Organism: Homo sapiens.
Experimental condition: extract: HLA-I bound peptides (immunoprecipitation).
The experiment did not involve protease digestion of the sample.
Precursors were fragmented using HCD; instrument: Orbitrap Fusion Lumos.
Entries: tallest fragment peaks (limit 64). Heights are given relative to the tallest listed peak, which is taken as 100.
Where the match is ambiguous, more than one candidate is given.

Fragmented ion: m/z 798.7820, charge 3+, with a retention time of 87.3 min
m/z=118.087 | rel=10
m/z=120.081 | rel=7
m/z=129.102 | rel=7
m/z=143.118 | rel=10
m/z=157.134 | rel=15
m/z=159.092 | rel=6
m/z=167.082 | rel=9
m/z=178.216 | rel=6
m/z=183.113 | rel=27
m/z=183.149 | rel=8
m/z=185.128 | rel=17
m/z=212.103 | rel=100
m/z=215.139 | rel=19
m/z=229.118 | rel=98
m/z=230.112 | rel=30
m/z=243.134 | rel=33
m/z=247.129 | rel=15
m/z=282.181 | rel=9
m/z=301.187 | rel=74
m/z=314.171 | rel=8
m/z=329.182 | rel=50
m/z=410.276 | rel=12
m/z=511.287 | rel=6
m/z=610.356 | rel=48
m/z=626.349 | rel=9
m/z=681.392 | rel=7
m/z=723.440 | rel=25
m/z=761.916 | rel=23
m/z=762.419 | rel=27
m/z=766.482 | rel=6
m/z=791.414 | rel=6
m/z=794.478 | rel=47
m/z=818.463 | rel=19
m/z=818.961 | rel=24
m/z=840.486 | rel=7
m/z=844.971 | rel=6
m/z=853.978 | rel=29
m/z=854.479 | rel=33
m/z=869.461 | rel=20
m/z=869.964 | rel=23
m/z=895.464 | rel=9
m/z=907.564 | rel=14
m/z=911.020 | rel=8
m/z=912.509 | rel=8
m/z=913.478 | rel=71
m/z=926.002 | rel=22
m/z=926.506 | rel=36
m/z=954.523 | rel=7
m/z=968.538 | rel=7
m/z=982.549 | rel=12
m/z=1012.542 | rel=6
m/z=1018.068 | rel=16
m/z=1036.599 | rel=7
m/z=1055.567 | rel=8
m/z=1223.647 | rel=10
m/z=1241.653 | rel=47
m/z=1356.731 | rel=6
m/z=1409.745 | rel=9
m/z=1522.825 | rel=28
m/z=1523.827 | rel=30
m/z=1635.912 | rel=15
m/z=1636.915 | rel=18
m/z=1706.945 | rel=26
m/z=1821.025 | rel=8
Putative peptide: ASAVPLAKTDTWPKDVGILALEV (0.99)
Molecular formula: C110H180N26O33; Calculated mass: 2393.3206 Da; Precursor mass error: +1.5 ppm; From protein: Hydroxymethylglutaryl-CoA synthase, mitochondrial (HMGCS2, P54868); Residues the ladder does not order: A1-A3, P5-A7, K8-D10, P13-D15, V16-G17
Peak assignments: [(212.103, "b3-H2O"), (229.118, "y2-H2O"), (301.187, "a4"), (329.182, "b4"), (610.356, "b7"), (1241.653, "b12"), (926.506, "b18^2+ iso1"), (230.112, "b3"), (869.964, "b17^2+ iso1"), (926.002, "b18^2+"), (869.461, "b17^2+"), (1018.068, "b20^2+"), (247.129, "y2"), (982.549, "b19^2+"), (410.276, "internal PLAK"), (1223.647, "b12-H2O"), (118.087, "y1"), (626.349, "internal PLAKTD"), (282.181, "internal PLA"), (1055.567, "b11"), (314.171, "internal ALE"), (954.523, "b10"), (159.092, "Imm-W"), (791.414, "b15^2+")]